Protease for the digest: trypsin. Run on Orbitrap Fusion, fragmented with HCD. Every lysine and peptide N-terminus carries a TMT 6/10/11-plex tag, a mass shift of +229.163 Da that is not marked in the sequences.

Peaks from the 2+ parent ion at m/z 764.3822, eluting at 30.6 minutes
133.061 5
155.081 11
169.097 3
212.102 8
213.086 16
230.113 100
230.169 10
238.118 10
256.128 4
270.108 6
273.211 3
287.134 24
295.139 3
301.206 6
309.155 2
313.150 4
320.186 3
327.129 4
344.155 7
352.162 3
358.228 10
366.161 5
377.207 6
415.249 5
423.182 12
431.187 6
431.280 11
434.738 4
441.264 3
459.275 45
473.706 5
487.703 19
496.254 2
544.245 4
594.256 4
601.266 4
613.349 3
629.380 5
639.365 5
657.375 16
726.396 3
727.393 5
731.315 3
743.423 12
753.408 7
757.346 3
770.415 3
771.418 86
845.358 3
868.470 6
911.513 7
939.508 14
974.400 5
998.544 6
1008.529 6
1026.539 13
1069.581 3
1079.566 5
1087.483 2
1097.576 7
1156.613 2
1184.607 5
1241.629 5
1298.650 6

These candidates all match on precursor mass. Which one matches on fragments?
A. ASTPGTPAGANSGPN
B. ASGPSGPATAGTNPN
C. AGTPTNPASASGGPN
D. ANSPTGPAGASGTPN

The peptide is AGTPTNPASASGGPN (C).

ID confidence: very high
Assigned peaks: 230.113 y2 | 771.418 b6 | 459.275 b3 | 287.134 y3 | 657.375 b5 | 213.086 y2-NH3 | 939.508 b8 | 1026.539 b9 | 743.423 a6 | 155.081 int GP | 431.280 a3 | 230.169 whole tag | 238.118 int GTP-H2O | 358.228 b2 | 212.102 y2-H2O | 911.513 a8 | 753.408 b6-H2O | 1097.576 b10 | 344.155 y4 | 301.206 b1 | 431.187 y5 | 998.544 a9 | 270.108 y3-NH3 | 868.470 b7 | 1008.529 b9-H2O | 1298.650 b13 | 1184.607 b11 | 639.365 b5-H2O | 133.061 y1 | 629.380 a5 | 1241.629 b12 | 1079.566 b10-H2O | 256.128 int GTP | 313.150 int PTN | 327.129 y4-NH3 | 1069.581 a10 | 441.264 b3-H2O | 757.346 y9 | 295.139 int PTN-H2O | 169.097 int PA | 273.211 a1 | 1156.613 a11